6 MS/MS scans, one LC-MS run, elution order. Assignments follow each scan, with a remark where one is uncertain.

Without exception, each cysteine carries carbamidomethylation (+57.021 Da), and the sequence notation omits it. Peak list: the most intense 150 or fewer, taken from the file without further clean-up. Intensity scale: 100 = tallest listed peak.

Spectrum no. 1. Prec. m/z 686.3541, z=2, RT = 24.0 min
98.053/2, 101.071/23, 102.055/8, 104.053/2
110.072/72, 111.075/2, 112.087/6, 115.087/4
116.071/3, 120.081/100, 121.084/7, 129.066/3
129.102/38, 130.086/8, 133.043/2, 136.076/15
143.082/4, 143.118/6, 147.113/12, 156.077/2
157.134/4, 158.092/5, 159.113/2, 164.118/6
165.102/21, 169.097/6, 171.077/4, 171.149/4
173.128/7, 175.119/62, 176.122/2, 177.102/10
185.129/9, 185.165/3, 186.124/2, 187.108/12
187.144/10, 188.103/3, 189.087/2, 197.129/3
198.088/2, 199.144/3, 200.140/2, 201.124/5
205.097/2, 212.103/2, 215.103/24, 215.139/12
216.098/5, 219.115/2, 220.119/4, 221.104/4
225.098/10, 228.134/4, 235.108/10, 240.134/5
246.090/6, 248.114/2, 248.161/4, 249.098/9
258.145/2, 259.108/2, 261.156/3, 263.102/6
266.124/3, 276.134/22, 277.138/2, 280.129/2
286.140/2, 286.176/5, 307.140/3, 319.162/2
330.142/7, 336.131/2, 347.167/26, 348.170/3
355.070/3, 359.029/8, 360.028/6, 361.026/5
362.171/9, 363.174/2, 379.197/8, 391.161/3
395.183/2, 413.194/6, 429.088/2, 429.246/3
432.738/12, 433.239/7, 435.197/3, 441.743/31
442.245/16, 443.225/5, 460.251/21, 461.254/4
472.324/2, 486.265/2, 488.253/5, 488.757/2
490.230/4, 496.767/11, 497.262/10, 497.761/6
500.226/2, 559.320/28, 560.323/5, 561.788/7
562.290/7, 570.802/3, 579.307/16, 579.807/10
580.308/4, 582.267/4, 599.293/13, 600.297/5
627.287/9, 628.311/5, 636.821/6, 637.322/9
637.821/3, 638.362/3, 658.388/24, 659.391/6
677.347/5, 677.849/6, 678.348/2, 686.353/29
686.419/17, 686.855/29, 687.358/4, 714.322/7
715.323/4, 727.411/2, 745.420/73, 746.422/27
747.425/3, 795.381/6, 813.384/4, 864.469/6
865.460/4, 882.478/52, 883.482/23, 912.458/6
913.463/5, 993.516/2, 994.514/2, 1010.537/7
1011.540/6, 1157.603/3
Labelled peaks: 120.081 imm(F) | 745.420 y7 | 110.072 imm(H) | 175.119 y1 | 882.478 y8 | 441.743 y8(2+) | 686.855 parent(2+) iso1 | 686.353 parent(2+) | 559.320 y5 | 746.422 y7 iso1 | 347.167 y3 | 215.103 b2 | 658.388 y6 | 883.482 y8 iso1 | 101.071 imm(Q) | 276.134 internal FQ | 460.251 y4 | 442.245 y8(2+) iso1 | 579.307 y10(2+) | 599.293 b11(2+) | 432.738 y8-H2O(2+) | 187.108 a2 | 496.767 y9-H2O(2+) | 579.807 y10(2+) iso1 | 235.108 internal DF-CO | 497.262 y9-NH3(2+) | 225.098 internal HS | 637.322 y11(2+) iso1 | 362.171 b3 | 627.287 b5 | 1010.537 y9 | 330.142 y3-NH3 | 433.239 y8-H2O(2+) iso1 | 714.322 b6 | 121.084 imm(F) iso1 | 659.391 y6 iso1 | 864.469 y8-H2O | 912.458 b8 | 263.102 internal DF | 636.821 y11(2+) | 497.761 y9-NH3(2+) iso1 | 677.849 parent-H2O(2+) iso1 | 1011.540 y9 iso1 | 413.194 internal FQH | 112.087 imm(R-NH3) | 795.381 b7-H2O | 158.092 y1-NH3 | 628.311 y11-NH3(2+) | 443.225 y4-NH3 | 913.463 b8 iso1 | 677.347 parent-H2O(2+) | 560.323 y5 iso1 | 286.176 internal SVV | 865.460 y8-NH3 | 461.254 y4 iso1 | 171.149 internal VV-CO | 813.384 b7 | 490.230 b4 | 715.323 b6 iso1 | 687.358 parent(2+) iso2 | 580.308 y10(2+) iso2 | 637.821 y11(2+) iso2 | 747.425 y7 iso2 | 391.161 internal DFQ | 199.144 internal VV | 348.170 y3 iso1 | 266.124 internal QH | 1157.603 y10 | 727.411 y7-H2O | 993.516 y9-NH3 | 994.514 y9-NH3 iso1 | 111.075 imm(H) iso1 | 277.138 internal FQ iso1 | 286.140 internal IGD | 500.226 internal FQHS | 678.348 parent-H2O(2+) iso2 | 176.122 y1 iso1 | 363.174 b3 iso1
Candidate: VDFQHSVVIGDR
Probability correct: 0.99
Modifications: none; Error: -0.4 ppm; Explained intensity: 73%; Protein match: Histidine biosynthesis bifunctional protein HisB (hisB, B6EJ90)

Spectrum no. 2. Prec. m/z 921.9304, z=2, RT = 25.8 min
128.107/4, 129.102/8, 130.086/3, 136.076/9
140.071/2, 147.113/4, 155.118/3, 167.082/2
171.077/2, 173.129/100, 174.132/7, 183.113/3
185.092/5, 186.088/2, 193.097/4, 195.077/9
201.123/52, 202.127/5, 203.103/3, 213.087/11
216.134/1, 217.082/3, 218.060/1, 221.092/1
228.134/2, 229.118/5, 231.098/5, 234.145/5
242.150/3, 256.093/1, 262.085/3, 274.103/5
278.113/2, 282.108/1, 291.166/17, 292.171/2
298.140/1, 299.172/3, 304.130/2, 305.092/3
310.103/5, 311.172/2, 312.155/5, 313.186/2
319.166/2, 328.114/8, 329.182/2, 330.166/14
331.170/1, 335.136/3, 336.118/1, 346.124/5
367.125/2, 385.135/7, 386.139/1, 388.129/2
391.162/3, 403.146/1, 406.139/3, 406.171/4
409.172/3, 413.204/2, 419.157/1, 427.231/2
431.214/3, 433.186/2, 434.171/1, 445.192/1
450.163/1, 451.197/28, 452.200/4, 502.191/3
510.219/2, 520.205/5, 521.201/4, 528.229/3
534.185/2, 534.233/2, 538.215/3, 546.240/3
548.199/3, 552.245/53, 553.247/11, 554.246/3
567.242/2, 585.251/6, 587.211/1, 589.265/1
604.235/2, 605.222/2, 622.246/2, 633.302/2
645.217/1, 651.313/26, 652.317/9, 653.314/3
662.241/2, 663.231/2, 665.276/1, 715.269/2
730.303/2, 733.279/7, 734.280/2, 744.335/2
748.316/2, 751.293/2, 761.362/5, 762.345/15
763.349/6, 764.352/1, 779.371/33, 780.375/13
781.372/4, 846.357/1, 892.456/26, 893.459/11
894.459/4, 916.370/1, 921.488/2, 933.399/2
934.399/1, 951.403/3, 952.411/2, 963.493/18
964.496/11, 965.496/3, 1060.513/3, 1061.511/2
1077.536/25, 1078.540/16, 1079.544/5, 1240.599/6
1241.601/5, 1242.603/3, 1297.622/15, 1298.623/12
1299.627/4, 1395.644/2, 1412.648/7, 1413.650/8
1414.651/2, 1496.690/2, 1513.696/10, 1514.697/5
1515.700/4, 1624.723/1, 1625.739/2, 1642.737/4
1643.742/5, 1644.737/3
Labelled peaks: 173.129 a2 | 552.245 y5 | 201.123 b2 | 779.371 y7 | 451.197 y4 | 892.456 y8 | 651.313 y6 | 1077.536 y10 | 963.493 y9 | 291.166 y3 | 1078.540 y10 iso1 | 1297.622 y12 | 762.345 y7-NH3 | 330.166 b3 | 780.375 y7 iso1 | 1298.623 y12 iso1 | 893.459 y8 iso1 | 553.247 y5 iso1 | 213.087 internal ET-H2O | 964.496 y9 iso1 | 1513.696 y14 | 136.076 imm(Y) | 652.317 y6 iso1 | 328.114 internal ETD-H2O | 129.102 y1-H2O | 1413.650 y13 iso1 | 174.132 a2 iso1 | 1412.648 y13 | 763.349 y7-NH3 iso1 | 1240.599 y11 | 585.251 b6-H2O | 761.362 y7-H2O | 1643.742 y15 iso1 | 312.155 b3-H2O | 274.103 internal TDG | 1241.601 y11 iso1 | 231.098 internal ET | 1079.544 y10 iso2 | 1514.697 y14 iso1 | 202.127 b2 iso1 | 346.124 internal ETD | 234.145 y2 | 229.118 internal VE | 147.113 y1 | 1299.627 y12 iso2 | 452.200 y4 iso1 | 1642.737 y15 | 894.459 y8 iso2 | 1515.700 y14 iso2 | 193.097 internal GY-CO | 781.372 y7 iso2 | 406.171 internal GYNA | 183.113 b2-H2O | 242.150 internal IQ | 217.082 internal TD | 951.403 b9 | 965.496 y9 iso2 | 554.246 y5 iso2 | 335.136 internal GYN | 431.214 b4 | 528.229 b5-H2O | 406.139 internal TCGS | 203.103 internal ET-CO | 653.314 y6 iso2 | 546.240 b5 | 305.092 internal CGS | 1644.737 y15 iso2 | 1242.603 y11 iso2 | 299.172 internal NAI | 1060.513 y10-NH3 | 262.085 internal TC | 130.086 y1-NH3 | 748.316 b7-H2O | 1414.651 y13 iso2 | 292.171 y3 iso1 | 228.134 internal QV | 413.204 b4-H2O | 186.088 internal NA | 952.411 b9 iso1 | 433.186 y4-H2O | 933.399 b9-H2O | 311.172 internal QVT-H2O | 313.186 internal AIQ | 427.231 internal NAIQ | 633.302 y6-H2O | 1061.511 y10-NH3 iso1 | 534.233 y5-H2O | 278.113 internal YN | 329.182 internal QVT | 934.399 b9-H2O iso1 | 216.134 y2-H2O | 764.352 y7-NH3 iso2 | 221.092 internal GY | 434.171 y4-NH3 | 445.192 internal VETD | 218.060 internal CG | 403.146 internal ETDG | 256.093 internal TDG-H2O | 331.170 b3 iso1 | 336.118 internal DGY | 450.163 internal DGYN | 1624.723 y15-H2O
Candidate: TVETDGYNAIQVTCGSK
Probability correct: 0.99
Modifications: only the fixed ones; Error: -0.2 ppm; Explained intensity: 87%; Protein match: Large ribosomal subunit protein uL3 (rplC, B6EPS5)

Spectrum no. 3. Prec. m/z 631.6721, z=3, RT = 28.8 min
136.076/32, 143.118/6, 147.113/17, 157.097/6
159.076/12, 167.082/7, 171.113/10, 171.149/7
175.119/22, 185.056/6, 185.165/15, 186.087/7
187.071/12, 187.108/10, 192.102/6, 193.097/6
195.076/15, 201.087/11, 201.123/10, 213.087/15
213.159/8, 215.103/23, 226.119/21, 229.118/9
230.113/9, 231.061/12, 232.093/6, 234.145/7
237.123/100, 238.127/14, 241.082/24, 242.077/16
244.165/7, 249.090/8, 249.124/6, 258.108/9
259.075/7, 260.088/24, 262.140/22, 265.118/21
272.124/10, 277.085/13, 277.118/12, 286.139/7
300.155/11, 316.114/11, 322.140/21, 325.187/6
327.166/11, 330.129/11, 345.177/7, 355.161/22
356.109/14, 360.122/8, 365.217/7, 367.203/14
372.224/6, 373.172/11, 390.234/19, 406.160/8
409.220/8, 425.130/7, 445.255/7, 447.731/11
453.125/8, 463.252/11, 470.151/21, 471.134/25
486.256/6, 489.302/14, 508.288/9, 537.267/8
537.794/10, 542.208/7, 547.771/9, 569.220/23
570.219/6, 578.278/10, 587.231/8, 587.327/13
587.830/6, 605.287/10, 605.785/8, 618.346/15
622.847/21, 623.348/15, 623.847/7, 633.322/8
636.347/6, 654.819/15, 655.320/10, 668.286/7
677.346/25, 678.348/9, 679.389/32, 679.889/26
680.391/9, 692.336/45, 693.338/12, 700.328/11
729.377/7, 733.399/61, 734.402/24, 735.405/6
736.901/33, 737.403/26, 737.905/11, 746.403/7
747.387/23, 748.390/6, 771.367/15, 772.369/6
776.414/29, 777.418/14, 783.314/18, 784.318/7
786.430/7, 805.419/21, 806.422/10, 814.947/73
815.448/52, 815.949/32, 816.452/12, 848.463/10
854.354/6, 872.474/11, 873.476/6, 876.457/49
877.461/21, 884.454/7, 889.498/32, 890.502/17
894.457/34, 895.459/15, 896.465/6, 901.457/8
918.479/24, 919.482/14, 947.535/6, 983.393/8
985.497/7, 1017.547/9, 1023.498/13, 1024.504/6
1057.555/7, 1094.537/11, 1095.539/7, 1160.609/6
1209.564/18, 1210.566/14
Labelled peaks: 733.399 y6 | 876.457 b8 | 692.336 b6 | 736.901 y14(2+) | 136.076 imm(Y) | 737.403 y14(2+) iso1 | 734.402 y6 iso1 | 918.479 y8 | 175.119 y1 | 322.140 internal TYG | 805.419 b7 | 877.461 b8 iso1 | 367.203 y6(2+) | 919.482 y8 iso1 | 693.338 b6 iso1 | 300.155 internal DLA | 737.905 y14(2+) iso2 | 806.422 b7 iso1 | 848.463 a8 | 272.124 internal GVD | 508.288 y4 | 1017.547 y9 | 409.220 y3 | 901.457 y8-NH3 | 1160.609 b11 | 636.347 y5 | 735.405 y6 iso2 | 325.187 internal PQV
Candidate: RTYGVDLAVGQPQVAYR
Probability correct: 0.99
Modifications: none; Error: +2.1 ppm; Explained intensity: 24%; Protein match: Elongation factor G (fusA, B6ENH1)
Probable second peptide in the scan: QEDDVVDAEFEEVKDK (3+, m/z 632.29): 147.113 y1 | 258.108 b2 | 262.140 y2 | 390.234 y3 | 489.302 y4 | 587.231 b5 | 618.346 y5 | 747.387 y6 | 894.457 y7 | 1023.498 y8 | 1094.537 y9 | 1209.564 y10

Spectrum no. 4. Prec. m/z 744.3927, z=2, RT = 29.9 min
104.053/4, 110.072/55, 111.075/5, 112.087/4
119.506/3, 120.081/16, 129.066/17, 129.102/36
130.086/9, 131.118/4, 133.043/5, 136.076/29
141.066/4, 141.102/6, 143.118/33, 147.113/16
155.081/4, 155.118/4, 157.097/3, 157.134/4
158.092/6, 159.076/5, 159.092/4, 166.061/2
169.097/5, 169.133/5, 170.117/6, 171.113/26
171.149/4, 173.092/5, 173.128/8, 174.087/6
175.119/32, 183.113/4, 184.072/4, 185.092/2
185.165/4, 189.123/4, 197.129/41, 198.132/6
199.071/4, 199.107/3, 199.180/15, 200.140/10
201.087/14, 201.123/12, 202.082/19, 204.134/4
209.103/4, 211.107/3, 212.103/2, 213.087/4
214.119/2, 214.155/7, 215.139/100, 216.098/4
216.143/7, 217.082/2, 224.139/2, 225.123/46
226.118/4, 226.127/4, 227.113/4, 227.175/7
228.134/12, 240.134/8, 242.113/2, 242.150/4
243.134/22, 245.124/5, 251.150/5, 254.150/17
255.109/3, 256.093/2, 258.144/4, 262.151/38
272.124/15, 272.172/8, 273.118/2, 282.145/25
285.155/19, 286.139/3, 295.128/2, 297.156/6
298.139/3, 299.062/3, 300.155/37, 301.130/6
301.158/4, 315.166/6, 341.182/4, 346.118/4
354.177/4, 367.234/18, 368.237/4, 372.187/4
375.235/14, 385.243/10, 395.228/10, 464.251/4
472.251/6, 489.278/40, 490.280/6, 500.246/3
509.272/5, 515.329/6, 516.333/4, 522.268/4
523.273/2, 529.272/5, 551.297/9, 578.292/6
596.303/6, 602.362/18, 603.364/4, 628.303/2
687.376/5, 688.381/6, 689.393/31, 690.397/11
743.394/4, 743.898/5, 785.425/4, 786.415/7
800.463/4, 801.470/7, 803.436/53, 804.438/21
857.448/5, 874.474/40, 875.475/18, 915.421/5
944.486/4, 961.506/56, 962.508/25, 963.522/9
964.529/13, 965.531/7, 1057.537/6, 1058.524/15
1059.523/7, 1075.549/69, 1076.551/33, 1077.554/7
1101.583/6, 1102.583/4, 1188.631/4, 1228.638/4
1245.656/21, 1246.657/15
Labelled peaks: 215.139 a2 | 1075.549 y10 | 961.506 y9 | 803.436 y7 | 225.123 b2-H2O | 874.474 y8 | 489.278 y4 | 262.151 y2 | 300.155 b3 | 143.118 internal IG-CO | 1076.551 y10 iso1 | 175.119 y1 | 689.393 y6 | 171.113 internal IG | 962.508 y9 iso1 | 282.145 b3-H2O | 243.134 b2 | 804.438 y7 iso1 | 1245.656 y12 | 285.155 internal GLN | 202.082 internal NS | 602.362 y5 | 875.475 y8 iso1 | 1246.657 y12 iso1 | 1058.524 y10-NH3 | 375.235 y3 | 228.134 internal LN | 201.123 internal SI | 690.397 y6 iso1 | 395.228 b4-H2O | 200.140 internal LN-CO | 173.128 internal SI-CO | 216.143 a2 iso1 | 1077.554 y10 iso2 | 786.415 y7-NH3 | 1059.523 y10-NH3 iso1 | 315.166 internal LNS | 297.156 internal LNS-H2O | 490.280 y4 iso1 | 158.092 y1-NH3 | 174.087 internal NS-CO | 472.251 y4-NH3 | 596.303 b6-H2O | 1057.537 y10-H2O | 857.448 y8-NH3 | 245.124 y2-NH3 | 529.272 y10-H2O(2+) | 509.272 b5-H2O | 159.076 internal SA | 372.187 internal GLNS | 301.158 b3 iso1 | 944.486 y9-NH3 | 112.087 imm(R-NH3) | 183.113 internal SI-H2O | 226.127 b2-H2O iso1 | 1228.638 y12-NH3 | 184.072 internal NS-H2O | 785.425 y7-H2O | 603.364 y5 iso1 | 1188.631 y11 | 141.066 internal SA-H2O | 255.109 internal NSA-H2O | 273.118 internal NSA
Candidate: EIGLNSANSINISR
Probability correct: 0.99
Modifications: none; Error: -2.1 ppm; Explained intensity: 63%; Protein match: Threonine synthase (thrC, B6EKY6)
Probable second peptide in the scan: AEAIHYIGDLVQR (2+, m/z 742.90): 201.087 b2 | 272.124 b3 | 515.329 y4 | 522.268 b5 | 687.376 y6 | 800.463 y7 | 963.522 y8

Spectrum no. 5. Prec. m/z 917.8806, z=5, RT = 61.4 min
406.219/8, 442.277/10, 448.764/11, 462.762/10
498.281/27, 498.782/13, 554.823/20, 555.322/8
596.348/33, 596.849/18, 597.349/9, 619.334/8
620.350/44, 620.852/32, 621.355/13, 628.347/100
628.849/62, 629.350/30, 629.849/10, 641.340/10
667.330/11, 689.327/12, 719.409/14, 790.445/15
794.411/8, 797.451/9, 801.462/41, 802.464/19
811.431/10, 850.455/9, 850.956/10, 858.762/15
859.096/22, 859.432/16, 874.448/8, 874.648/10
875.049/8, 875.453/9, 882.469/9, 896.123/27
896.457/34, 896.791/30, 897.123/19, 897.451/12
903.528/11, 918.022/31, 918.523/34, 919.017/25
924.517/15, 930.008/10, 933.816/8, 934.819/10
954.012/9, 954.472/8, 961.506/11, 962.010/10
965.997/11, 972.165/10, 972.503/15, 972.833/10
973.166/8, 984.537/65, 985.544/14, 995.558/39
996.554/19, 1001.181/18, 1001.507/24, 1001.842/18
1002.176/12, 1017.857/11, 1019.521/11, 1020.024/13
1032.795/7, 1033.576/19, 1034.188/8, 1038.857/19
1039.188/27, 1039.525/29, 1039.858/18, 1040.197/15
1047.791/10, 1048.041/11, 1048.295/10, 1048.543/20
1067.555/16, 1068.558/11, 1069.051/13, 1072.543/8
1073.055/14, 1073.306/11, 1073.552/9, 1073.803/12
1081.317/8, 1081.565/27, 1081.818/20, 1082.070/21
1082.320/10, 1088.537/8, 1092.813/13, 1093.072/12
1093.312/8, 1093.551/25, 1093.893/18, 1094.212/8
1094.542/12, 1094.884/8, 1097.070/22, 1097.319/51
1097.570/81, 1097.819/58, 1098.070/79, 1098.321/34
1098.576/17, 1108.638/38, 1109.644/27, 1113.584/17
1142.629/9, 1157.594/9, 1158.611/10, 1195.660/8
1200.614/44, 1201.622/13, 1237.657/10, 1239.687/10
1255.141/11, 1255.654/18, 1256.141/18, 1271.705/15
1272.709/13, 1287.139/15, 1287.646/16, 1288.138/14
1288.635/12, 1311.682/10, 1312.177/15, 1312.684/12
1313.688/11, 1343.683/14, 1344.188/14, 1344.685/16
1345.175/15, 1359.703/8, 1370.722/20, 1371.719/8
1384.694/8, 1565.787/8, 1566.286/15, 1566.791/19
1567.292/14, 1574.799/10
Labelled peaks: 620.350 y11(2+) | 801.462 y7 | 896.457 y22(3+) iso1 | 620.852 y11(2+) iso1 | 896.791 y22(3+) iso2 | 1039.525 y26(3+) iso2 | 896.123 y22(3+) | 1039.188 y26(3+) iso1 | 1038.857 y26(3+) | 897.123 y22(3+) iso3 | 802.464 y7 iso1 | 1039.858 y26(3+) iso3 | 1287.646 y21(2+) iso1 | 1344.685 y22(2+) iso2 | 1312.177 y22-CH4SO(2+) iso1 | 1287.139 y21(2+) | 1345.175 y22(2+) iso3 | 1288.138 y21(2+) iso2 | 1343.683 y22(2+) | 1344.188 y22(2+) iso1 | 621.355 y11(2+) iso2 | 1288.635 y21(2+) iso3 | 1312.684 y22-CH4SO(2+) iso2 | 1255.141 y21-CH4SO(2+) | 442.277 y4 | 1239.687 y11 | 1311.682 y22-CH4SO(2+) | 1142.629 y10 | 933.816 y23(3+) | 1195.660 b11
Candidate: TVPTLVDRELALYNSNIIM[Oxidation]EYLDERFPHPPLMPVYPVAR
Probability correct: 0.70
Next best: TVPTLVDRELALYNSNIIMEYLDERFPHPPLM[Oxidation]PVYPVAR, probability 0.20
The doubt is over which residue is modified.
Protein match: Stringent starvation protein A (sspA, B6ELJ0)
Probable second peptide in the scan: LNQFDAPPAILGFGISEPAQVEEAIK (3+, m/z 918.82): 689.327 b6 | 954.472 b9 | 984.537 y9 | 1067.555 b10 | 1113.584 y10 | 1200.614 y11 | 1237.657 b12 | 1313.688 y12 | 1370.722 y13 | 1574.799 y15

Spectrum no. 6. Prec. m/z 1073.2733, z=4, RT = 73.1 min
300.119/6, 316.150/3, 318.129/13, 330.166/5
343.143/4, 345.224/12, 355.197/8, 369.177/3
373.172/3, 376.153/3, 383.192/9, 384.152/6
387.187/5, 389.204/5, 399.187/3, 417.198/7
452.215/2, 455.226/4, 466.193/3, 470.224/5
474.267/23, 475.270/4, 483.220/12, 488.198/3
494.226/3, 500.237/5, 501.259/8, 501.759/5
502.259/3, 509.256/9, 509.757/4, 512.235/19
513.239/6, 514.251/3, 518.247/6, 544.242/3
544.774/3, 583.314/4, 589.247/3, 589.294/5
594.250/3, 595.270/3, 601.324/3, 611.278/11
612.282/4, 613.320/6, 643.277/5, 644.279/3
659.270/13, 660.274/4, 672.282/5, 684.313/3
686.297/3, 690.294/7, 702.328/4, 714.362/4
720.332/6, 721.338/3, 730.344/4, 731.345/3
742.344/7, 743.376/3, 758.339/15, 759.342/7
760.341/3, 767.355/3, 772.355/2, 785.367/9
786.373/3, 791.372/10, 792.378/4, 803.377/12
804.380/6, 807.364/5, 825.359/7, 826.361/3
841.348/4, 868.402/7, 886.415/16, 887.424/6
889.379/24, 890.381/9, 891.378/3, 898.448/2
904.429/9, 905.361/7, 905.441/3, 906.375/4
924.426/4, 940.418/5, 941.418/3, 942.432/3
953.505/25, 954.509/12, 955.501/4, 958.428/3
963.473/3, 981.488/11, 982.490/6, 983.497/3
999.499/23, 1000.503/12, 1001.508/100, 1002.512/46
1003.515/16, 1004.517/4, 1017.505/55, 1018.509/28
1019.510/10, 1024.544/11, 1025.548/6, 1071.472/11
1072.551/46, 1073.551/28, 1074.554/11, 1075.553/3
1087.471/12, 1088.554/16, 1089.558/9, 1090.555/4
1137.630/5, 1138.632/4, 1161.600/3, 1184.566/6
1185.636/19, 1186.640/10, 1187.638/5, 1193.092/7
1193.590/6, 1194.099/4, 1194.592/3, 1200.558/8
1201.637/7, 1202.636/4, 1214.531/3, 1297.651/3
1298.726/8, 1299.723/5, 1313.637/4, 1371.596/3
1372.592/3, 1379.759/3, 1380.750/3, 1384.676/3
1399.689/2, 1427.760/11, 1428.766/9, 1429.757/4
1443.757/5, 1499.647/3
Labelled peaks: 1001.508 y9 | 1017.505 b10 | 1002.512 y9 iso1 | 1018.509 b10 iso1 | 474.267 y4 | 999.499 b10-H2O | 1185.636 y11 | 512.235 internal PEGVE | 886.415 b9-H2O | 1003.515 y9 iso2 | 318.129 b3 | 659.270 internal PEGVEM[Oxidation] | 345.224 y3 | 1000.503 b10-H2O iso1 | 483.220 internal PGDNV | 803.377 b8 | 1427.760 y13 | 611.278 internal PGDNVQ | 1019.510 b10 iso2 | 1186.640 y11 iso1 | 791.372 y7 | 785.367 b8-H2O | 1428.766 y13 iso1 | 904.429 b9 | 383.192 internal PEGV | 501.259 y9(2+) | 1298.726 y12 | 690.294 b7 | 417.198 b4 | 1193.092 y22(2+) | 300.119 b3-H2O | 384.152 internal PGDN | 1193.590 y22(2+) iso1 | 887.424 b9-H2O iso1 | 804.380 b8 iso1 | 518.247 b5 | 1184.566 y22-NH3(2+) | 720.332 y6 | 513.239 internal PEGVE iso1 | 1299.723 y12 iso1 | 330.166 internal DIT | 589.294 y5 | 1187.638 y11 iso2 | 501.759 y9(2+) iso1 | 500.237 b5-H2O | 672.282 b7-H2O | 389.204 a4 | 387.187 y7-H2O(2+) | 1194.099 y22(2+) iso2 | 612.282 internal PGDNVQ iso1 | 792.378 y7 iso1 | 1004.517 y9 iso3 | 660.274 internal PEGVEM[Oxidation] iso1 | 702.328 y6-H2O | 475.270 y4 iso1 | 721.338 y6 iso1 | 1194.592 y22(2+) iso3 | 786.373 b8-H2O iso1 | 316.150 internal TDV | 373.172 internal DVTG | 502.259 y9(2+) iso2 | 399.187 b4-H2O | 376.153 internal VEM[Oxidation] | 1399.689 b14
Candidate: TTDVTGDITLPEGVEM[Oxidation]VMPGDNVQM[Oxidation]TVELIAPIAMDEGLR
Probability correct: 0.45
Next best: TTDVTGDITLPEGVEMVM[Oxidation]PGDNVQM[Oxidation]TVELIAPIAMDEGLR, probability 0.40; TTDVTGDITLPEGVEM[Oxidation]VM[Oxidation]PGDNVQMTVELIAPIAMDEGLR, probability 0.05
The doubt is over which residue is modified.
Protein match: Elongation factor Tu (tuf, B6ENS0)

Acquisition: organism=Aliivibrio salmonicida LFI1238. Conditions of this sample: strain: LFI1238; medium: minimal medium with 1% beta-chitin as sole carbon source; time: mid-exponential phase. Peptides were produced with trypsin as the protease. Data were collected with HCD fragmentation on Q Exactive.